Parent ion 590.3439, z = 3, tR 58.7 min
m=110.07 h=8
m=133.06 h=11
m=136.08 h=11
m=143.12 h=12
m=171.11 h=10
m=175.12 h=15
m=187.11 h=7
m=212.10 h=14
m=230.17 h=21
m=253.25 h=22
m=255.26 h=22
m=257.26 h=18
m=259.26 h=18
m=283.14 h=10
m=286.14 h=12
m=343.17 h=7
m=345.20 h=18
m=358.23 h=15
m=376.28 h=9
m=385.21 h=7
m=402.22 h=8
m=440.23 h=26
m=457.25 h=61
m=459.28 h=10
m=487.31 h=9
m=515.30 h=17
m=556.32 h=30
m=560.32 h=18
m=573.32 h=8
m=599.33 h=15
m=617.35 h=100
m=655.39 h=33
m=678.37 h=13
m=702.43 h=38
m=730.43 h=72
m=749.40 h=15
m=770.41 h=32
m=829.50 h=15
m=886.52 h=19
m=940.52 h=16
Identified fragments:
* 617.35 = b4
* 730.43 = b5
* 457.25 = y4
* 702.43 = a5
* 655.39 = y6
* 770.41 = y7
* 556.32 = y5
* 440.23 = y4-NH3
* 230.17 = tag ion
* 886.52 = b7
* 560.32 = b3
* 940.52 = y9
* 829.50 = b6
* 599.33 = b4-H2O
* 358.23 = b1
* 175.12 = y1
* 212.10 = int(PN)
* 143.12 = int(GI-CO)
* 286.14 = int(GLD)
* 459.28 = b2
* 283.14 = int(PNA)
* 171.11 = int(GI)
* 343.17 = y3-NH3
* 385.21 = int(VGLD)
Proposed peptide: [+229.1629]-QTTGIVGLDVVPNAR - secure
Mods: a TMT 6/10/11-plex tag on the N-terminus
Monoisotopic mass: 1768.0046 Da
Error: +3.0 ppm
Matched intensity: 74%
Cleavages seen: 12 of 14
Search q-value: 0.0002
Neutral mass: 1768.010 Da

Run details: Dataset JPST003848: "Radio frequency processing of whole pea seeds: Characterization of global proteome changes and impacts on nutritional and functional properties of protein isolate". The material is from Lathyrus oleraceus subsp. oleraceus. Conditions of this sample: material: seed protein isolate. Digestion enzyme: trypsin. The mass spectrometer was Q Exactive.